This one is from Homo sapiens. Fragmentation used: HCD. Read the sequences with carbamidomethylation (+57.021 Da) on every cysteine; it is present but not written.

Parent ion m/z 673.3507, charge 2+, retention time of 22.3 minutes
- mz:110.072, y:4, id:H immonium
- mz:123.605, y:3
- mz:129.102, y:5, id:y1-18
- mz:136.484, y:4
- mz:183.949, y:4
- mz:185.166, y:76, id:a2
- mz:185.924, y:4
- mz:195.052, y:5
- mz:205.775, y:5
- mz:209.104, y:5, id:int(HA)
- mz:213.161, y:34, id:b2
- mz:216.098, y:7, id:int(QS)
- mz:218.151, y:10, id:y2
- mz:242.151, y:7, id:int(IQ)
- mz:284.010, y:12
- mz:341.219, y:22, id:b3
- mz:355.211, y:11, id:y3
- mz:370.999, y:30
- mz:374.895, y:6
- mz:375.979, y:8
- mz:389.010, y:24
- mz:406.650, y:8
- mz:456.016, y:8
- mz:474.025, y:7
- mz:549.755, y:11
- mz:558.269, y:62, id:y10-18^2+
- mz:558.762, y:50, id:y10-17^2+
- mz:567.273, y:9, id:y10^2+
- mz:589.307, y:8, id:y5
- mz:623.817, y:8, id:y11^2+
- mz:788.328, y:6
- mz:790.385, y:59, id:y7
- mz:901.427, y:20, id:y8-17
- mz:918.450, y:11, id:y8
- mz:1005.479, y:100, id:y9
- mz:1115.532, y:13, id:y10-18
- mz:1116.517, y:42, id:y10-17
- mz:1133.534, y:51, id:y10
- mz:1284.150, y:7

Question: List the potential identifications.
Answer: VIQSQSNSFHAK
How sure: very strong

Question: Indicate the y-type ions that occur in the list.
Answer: y2, y3, y5, y7, y8, y9, y10 and y11.

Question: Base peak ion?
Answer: The peak at m/z 1005.479 is the ion y9, which here means the last 9 residues (SQSNSFHAK), charge 1+.

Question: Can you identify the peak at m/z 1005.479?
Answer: m/z 1005.479 is labelled y9, which refers to the last 9 residues (SQSNSFHAK), charge 1+.